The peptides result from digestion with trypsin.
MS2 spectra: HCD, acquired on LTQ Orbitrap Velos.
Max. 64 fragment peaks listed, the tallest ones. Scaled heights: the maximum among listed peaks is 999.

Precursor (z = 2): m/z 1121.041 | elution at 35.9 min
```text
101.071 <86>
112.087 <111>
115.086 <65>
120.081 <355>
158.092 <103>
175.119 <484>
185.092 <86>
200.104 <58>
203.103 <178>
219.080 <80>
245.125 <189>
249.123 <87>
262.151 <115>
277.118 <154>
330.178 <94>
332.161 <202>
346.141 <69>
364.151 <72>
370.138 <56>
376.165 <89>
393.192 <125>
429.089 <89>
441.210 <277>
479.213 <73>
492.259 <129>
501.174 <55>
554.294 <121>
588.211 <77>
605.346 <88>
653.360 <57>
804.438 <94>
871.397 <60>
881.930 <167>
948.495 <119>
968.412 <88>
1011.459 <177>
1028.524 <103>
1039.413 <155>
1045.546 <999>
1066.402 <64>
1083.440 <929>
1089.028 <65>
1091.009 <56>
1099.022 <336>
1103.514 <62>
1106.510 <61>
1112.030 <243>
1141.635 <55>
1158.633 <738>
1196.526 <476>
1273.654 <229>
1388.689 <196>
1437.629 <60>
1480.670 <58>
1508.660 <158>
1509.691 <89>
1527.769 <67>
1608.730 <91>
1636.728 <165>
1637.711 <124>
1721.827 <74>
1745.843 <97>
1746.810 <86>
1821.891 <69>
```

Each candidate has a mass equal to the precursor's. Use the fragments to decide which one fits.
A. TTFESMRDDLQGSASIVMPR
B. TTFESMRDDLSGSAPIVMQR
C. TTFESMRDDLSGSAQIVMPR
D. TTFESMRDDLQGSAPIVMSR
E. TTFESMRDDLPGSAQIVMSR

E
Compare the matched b and y ions: 11 for A, 11 for B, 11 for C, 16 for D and 20 for E.

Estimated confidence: 0.99
Ion assignments: 101.071 immonium Q | 112.087 immonium R-NH3 | 120.081 immonium F | 158.092 y1-NH3 | 175.119 y1 | 185.092 b2-H2O | 200.104 internal AQ | 203.103 b2 | 219.080 internal SM | 245.125 y2-NH3 | 249.123 internal TF | 262.151 y2 | 277.118 internal FE | 332.161 b3-H2O | 346.141 internal FES-H2O | 364.151 internal FES | 376.165 y3-NH3 | 393.192 y3 | 441.210 internal PGSAQ | 479.213 b4 | 492.259 y4 | 554.294 internal PGSAQI | 605.346 y5 | 804.438 y7 | 881.930 y16^2 | 948.495 y9 | 968.412 b8 | 1028.524 y10-NH3 | 1045.546 y10 | 1083.440 b9 | 1112.030 precursor-H2O^2 | 1158.633 y11 | 1196.526 b10 | 1273.654 y12 | 1388.689 y13 | 1437.629 b13 | 1480.670 a14 | 1508.660 b14 | 1527.769 y14-NH3 | 1608.730 a15 | 1636.728 b15 | 1745.843 y16-NH3